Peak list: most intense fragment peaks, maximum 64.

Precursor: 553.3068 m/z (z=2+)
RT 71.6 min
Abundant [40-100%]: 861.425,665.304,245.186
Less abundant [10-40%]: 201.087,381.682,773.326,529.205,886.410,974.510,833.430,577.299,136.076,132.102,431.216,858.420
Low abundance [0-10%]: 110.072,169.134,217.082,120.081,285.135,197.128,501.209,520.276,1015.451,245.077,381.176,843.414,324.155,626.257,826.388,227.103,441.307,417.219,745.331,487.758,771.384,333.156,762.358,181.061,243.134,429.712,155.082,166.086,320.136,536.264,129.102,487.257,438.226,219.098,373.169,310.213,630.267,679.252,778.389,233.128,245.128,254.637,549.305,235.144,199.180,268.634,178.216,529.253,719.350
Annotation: 110.072 -> imm. H | 120.081 -> imm. F | 132.102 -> y1 | 155.082 -> int(GP) | 169.134 -> int(PV-28) | 197.128 -> int(PV) | 227.103 -> int(PE) | 245.186 -> y2 | 268.634 -> b5^2 | 285.135 -> b2 | 310.213 -> int(PVL) | 324.155 -> int(PPE) | 333.156 -> b6^2 | 381.176 -> int(GPPE) | 381.682 -> b7^2 | 431.216 -> b8^2 | 441.307 -> y4 | 487.758 -> b9^2 | 520.276 -> int(PPEPV) | 536.264 -> b5 | 665.304 -> b6 | 762.358 -> b7 | 833.430 -> a8 | 843.414 -> b8-18 | 861.425 -> b8 | 974.510 -> b9
Call: FHGPPEPVLL
Conf.: 99%
Modified residues: none
Precursor error: +2.0 ppm
Matched intensity: 58%
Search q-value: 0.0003
Protein match: Protein transport protein Sec23B (SEC23B, Q15437)
Protein positions: 630-639
Species: Homo sapiens
Neutral mass: 1104.599 Da

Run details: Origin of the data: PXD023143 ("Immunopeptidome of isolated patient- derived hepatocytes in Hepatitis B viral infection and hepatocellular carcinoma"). The sample was obtained from Homo sapiens. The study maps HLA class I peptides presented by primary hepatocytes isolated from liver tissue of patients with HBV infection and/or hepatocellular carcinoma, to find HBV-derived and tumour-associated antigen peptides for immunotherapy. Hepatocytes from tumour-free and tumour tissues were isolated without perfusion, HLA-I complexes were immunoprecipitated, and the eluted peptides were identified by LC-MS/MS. Sample conditions: extract: HLA-I bound peptides (immunoprecipitation). There was no protease digestion in this experiment. Fragmentation by HCD; spectra measured on Orbitrap Fusion Lumos.